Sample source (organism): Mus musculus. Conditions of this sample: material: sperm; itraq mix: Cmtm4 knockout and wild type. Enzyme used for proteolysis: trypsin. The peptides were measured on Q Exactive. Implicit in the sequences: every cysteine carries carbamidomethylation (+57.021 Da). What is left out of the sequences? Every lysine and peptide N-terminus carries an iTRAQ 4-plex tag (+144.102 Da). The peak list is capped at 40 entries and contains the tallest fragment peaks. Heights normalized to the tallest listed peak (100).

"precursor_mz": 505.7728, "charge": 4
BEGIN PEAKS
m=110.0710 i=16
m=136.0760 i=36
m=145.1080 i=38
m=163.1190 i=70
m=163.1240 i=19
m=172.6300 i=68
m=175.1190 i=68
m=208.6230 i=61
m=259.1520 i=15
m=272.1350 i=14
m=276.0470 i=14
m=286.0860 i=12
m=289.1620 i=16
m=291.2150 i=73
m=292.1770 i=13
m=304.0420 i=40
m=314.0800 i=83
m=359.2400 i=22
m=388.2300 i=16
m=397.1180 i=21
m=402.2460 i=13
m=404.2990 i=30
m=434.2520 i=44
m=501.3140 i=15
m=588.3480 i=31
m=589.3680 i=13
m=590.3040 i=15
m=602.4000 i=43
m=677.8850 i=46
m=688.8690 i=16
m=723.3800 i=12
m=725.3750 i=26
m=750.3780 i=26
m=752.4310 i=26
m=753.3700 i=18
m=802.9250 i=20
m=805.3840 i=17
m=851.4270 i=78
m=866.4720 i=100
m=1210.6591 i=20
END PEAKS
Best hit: RN(deam)LDIERPTYTNLNR
Estimated confidence: 45%
Matched peaks: Y immonium at 136.0760 | cleaved tag at 145.1080 | y1 at 175.1190 | b2^2 at 208.6230 | y2-NH3 at 272.1350 | y2 at 289.1620 | y3 at 402.2460 | y11^2 at 688.8690 | y13^2 at 802.9250 | y14-H2O^2 at 851.4270 | b13^2 at 866.4720